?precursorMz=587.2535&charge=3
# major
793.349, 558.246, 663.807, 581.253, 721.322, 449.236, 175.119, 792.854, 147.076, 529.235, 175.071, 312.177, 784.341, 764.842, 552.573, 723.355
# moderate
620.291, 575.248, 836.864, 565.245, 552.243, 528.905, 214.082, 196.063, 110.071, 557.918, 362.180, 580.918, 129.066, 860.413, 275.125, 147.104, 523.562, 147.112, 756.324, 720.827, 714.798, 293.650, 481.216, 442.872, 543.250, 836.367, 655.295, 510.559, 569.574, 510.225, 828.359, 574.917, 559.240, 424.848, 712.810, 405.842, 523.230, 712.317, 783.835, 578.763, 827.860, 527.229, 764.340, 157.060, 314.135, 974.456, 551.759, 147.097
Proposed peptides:
  SSGSN(+0.98)SHQHNHHHHR - highly likely
Mods: deamidation on N5
Elemental formula: C69H98N32O24
Calculated monoisotopic mass: 1758.7432 Da
Precursor mass error: -2.6 ppm
Intensity explained: 66%
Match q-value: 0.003
Measured neutral mass: 1758.739 Da
Residues whose order the peaks leave open: H9-N10
Fragment matches: immonium H = 110.071, a(2) = 147.076, b(2)-H2O = 157.060, b(2) = 175.071, y(1) = 175.119, b(3)-H2O = 214.082, HH internal = 275.125, y(4)++ = 293.650, y(2) = 312.177, y(5)++ = 362.180, y(3) = 449.236, y(12)+++ = 510.225, y(12)+++ iso1 = 510.559, y(13)+++ = 529.235, y(8)-NH3++ = 543.250, y(8)++ = 551.759, y(14)+++ = 558.246, prec-H2O+++ = 581.253, y(9)++ = 620.291, y(10)-NH3++ = 655.295, y(10)++ = 663.807, y(11)-H2O++ = 712.317, y(11)-NH3++ = 712.810, y(11)++ = 721.322, y(5) = 723.355, y(12)-NH3++ = 756.324, y(12)++ = 764.842, y(13)-H2O++ = 784.341, y(13)++ = 793.349, y(14)-H2O++ = 827.860, y(14)-H2O++ iso1 = 828.359, y(14)++ = 836.864, y(7) = 974.456

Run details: Biological source: Saccharomyces cerevisiae. Recorded for this sample: material: recombinant Sgo1 (350-590) with Ycg1 (6-932, delta 499-555)-Brn1 (384-529); treatment: BS3 crosslinking; extract: gel band, trypsin digest. Proteolytic enzyme: trypsin. The measurements were made on Orbitrap Fusion Lumos.